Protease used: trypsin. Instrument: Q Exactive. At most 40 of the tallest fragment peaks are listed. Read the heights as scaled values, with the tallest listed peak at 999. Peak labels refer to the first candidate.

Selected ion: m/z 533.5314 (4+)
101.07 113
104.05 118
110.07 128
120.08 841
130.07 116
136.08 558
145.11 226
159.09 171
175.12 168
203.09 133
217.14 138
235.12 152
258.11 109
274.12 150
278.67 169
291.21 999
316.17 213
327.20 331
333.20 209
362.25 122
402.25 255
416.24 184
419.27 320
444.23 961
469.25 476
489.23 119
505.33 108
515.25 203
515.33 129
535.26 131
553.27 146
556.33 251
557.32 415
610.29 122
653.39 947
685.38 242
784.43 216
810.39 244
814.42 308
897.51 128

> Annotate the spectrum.
101.07 = immonium Q | 104.05 = immonium M | 110.07 = immonium H | 120.08 = immonium F | 145.11 = cleaved tag | 203.09 = internal AM | 235.12 = internal PH | 258.11 = internal QE | 274.12 = internal AAM | 278.67 = y3++ | 291.21 = y1 | 316.17 = internal AML | 327.20 = y4++ | 402.25 = y2-NH3 | 416.24 = a3 | 419.27 = y2 | 444.23 = b3 | 556.33 = y3 | 557.32 = b4 | 653.39 = y4 | 685.38 = b5 | 784.43 = y5 | 814.42 = b6 | 897.51 = y6

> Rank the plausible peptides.
  [+144.1021]-GNQLQEFAAMLMPHQK[+144.1021] - secure, 99%

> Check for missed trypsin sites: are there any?
Missed sites: 0.

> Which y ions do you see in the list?
y1, y2, y3, y4, y5 and y6.